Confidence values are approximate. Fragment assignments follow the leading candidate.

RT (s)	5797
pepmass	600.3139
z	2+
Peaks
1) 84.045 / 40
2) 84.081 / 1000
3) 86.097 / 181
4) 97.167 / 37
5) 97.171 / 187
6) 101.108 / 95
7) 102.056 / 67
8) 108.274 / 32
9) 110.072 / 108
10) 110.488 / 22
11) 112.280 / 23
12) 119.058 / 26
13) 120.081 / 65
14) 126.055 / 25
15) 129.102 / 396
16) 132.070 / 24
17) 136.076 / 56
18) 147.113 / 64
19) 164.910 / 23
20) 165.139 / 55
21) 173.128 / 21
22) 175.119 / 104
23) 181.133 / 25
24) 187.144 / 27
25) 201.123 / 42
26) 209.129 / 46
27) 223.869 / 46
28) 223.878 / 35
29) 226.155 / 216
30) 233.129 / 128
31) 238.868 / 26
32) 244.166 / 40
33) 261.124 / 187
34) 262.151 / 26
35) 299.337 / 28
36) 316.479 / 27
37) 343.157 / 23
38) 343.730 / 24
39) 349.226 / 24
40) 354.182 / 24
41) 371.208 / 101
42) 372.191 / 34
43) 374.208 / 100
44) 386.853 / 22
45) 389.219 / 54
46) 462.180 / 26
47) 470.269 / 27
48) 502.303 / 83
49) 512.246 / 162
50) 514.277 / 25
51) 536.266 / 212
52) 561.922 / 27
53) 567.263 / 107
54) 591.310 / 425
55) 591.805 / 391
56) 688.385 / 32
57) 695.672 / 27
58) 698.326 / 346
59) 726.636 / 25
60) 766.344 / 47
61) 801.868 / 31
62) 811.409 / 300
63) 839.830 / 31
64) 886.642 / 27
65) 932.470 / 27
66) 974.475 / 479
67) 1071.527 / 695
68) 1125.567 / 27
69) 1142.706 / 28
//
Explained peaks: immonium K-NH3 at 84.081, y8 at 1071.527, y7 at 974.475, p-H2O 2+ at 591.310, p-NH3 2+ at 591.805, y5 at 698.326, y6 at 811.409, b2 at 226.155, y8 2+ at 536.266, int(PY) at 261.124, immonium L/I at 86.097, y4 at 512.246, int(PY-CO) at 233.129, y1 at 175.119, b3-H2O at 371.208, int(PYI) at 374.208, a1 at 101.108, b4 at 502.303, immonium Y at 136.076, b3 at 389.219, b2-NH3 at 209.129, b3-NH3 at 372.191, b5 at 688.385, y2 at 262.151
Candidate sequences:
* KPYIWSYSR 99%
Mods: none; Formula: C58H82N14O14; Calculated monoisotopic mass: 1198.6135 Da; Protein: Bifunctional glutamate/proline--tRNA ligase (GluProRS, P28668); Taxon: Drosophila melanogaster; Precursor neutral mass: 1198.613 Da

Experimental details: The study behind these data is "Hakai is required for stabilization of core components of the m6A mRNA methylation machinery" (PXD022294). Origin (species): Drosophila melanogaster. Experimental condition: strain: S2R+; material: cells; genotype: control knockdown (lacZ dsRNA). Digested with trypsin. The instrument was Q Exactive Plus, and the fragmentation method was HCD.